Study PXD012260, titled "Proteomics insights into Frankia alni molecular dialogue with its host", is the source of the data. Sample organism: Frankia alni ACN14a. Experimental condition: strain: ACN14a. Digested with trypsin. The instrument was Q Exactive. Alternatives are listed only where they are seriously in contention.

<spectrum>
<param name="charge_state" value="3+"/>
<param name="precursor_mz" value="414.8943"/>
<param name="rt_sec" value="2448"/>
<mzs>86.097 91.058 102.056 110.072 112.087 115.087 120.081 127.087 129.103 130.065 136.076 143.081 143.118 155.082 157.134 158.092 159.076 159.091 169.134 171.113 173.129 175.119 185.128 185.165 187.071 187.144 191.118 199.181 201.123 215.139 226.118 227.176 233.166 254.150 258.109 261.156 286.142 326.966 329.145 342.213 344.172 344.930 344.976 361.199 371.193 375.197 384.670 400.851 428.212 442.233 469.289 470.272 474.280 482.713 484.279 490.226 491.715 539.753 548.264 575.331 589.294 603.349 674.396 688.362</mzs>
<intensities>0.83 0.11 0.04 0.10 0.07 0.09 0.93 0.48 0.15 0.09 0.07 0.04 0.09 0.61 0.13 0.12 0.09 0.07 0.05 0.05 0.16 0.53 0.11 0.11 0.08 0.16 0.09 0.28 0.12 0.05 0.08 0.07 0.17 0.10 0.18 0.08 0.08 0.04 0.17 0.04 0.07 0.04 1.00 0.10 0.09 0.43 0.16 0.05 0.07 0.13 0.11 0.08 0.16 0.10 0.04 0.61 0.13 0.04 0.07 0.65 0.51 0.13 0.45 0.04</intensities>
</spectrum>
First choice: LIAADAVVDAER
Assignment confidence: secure
Mods: none; Elemental formula: C53H91N15O19; Share of listed intensity explained: 34%; Protein's organism: Frankia alni
Matched peaks: imm L/I (86.097), imm E (102.056), imm R-NH3 (112.087), y1-NH3 (158.092), y1 (175.119), a2 (199.181), b2 (227.176), int. AAD (258.109), y5-H2O++ (286.142), int. AADA (329.145), int. IAAD (371.193), y3 (375.197), b5 (484.279), y4 (490.226), y5 (589.294), y6 (688.362)
Another precursor seems to contribute: GPVTLWR [z=2] - b2 (155.082), b3 (254.150), y2 (361.199), y3 (474.280), y4 (575.331), y5 (674.396)